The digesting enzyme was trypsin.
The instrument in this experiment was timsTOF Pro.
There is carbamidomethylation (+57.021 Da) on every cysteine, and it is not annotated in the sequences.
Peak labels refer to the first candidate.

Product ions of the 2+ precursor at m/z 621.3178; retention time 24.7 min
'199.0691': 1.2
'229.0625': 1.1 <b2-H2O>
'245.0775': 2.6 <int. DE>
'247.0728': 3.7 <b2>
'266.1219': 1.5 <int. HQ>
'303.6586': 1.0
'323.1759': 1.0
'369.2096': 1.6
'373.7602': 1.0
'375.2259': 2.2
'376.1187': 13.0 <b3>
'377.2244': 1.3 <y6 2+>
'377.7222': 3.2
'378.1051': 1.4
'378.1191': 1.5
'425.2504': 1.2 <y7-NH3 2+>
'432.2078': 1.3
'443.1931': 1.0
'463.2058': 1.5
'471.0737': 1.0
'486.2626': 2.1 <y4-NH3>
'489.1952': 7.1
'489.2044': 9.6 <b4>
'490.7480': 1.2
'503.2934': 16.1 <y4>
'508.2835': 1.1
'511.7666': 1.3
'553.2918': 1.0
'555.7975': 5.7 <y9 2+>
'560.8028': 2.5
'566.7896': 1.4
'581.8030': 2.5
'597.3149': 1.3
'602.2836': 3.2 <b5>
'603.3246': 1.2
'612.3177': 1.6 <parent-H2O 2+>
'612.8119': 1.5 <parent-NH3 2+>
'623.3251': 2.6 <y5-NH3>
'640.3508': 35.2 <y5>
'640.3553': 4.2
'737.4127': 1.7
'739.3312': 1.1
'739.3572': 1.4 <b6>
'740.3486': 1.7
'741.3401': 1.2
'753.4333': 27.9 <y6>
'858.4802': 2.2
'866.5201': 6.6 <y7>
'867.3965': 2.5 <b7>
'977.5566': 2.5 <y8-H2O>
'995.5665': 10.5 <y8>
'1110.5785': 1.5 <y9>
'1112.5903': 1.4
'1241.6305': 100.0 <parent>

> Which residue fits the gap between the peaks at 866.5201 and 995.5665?
The spacing comes out at 129.0464. That corresponds to glutamate (E), residue mass 129.0426.

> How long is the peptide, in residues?
The peptide has 10 residues.

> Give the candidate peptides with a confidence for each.
MDEIIHQSLR [0.99]

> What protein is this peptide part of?
MarR/EmrR family transcriptional regulator (CCNA_00924, A0A0H3C5Y3), residues 1 to 10.

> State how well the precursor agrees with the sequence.
From the calculated m/z, 621.3190, an error of -1.9 ppm follows.

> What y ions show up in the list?
y4, y5, y6, y7, y8 and y9.

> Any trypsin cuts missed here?
Zero.